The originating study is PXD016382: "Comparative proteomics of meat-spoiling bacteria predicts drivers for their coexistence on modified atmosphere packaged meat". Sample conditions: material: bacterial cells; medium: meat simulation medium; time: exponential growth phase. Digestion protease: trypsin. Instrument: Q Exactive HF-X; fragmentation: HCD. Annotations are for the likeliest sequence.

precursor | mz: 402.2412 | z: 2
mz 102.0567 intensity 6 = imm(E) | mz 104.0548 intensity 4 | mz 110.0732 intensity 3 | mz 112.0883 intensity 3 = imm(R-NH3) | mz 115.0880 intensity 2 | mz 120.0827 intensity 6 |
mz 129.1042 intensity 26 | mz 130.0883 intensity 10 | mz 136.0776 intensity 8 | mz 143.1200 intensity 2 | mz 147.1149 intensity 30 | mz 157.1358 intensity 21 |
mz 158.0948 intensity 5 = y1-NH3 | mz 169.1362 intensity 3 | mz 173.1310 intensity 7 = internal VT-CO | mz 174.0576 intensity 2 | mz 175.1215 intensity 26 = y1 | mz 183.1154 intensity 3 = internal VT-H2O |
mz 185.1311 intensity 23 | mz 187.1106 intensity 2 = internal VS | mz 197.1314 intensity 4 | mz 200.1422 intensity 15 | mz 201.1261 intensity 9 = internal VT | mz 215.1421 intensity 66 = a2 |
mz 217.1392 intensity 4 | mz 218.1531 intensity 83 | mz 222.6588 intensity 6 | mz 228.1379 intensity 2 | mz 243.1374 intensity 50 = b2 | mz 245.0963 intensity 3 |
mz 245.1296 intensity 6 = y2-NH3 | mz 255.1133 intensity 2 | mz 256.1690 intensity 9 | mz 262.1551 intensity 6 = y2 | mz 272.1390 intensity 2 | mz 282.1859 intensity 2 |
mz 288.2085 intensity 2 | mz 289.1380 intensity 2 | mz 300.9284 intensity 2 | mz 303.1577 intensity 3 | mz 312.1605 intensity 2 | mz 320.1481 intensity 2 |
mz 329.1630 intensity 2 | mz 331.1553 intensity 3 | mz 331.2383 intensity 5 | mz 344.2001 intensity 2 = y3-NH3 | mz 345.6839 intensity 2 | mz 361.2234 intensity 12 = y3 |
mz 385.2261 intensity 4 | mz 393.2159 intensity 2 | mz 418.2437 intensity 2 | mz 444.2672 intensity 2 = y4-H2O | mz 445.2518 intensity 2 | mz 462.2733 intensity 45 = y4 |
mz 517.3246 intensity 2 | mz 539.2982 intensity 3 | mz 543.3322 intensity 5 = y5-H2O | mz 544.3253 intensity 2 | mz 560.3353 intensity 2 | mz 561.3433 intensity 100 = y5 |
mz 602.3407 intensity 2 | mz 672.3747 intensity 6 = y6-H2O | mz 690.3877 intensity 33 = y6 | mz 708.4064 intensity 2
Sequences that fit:
* LEVTVSR (0.99)
Modified residues: none | Elemental formula: C34H62N10O12 | Calculated monoisotopic mass: 802.4549 Da | Error: +16.1 ppm | Explained intensity: 55% | Bond coverage: 6 of 6 | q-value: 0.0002 | Source protein: DNA gyrase subunit B (gyrB, A0A1D2L125) | Protein positions: 140-146 | Taxon: Brochothrix thermosphacta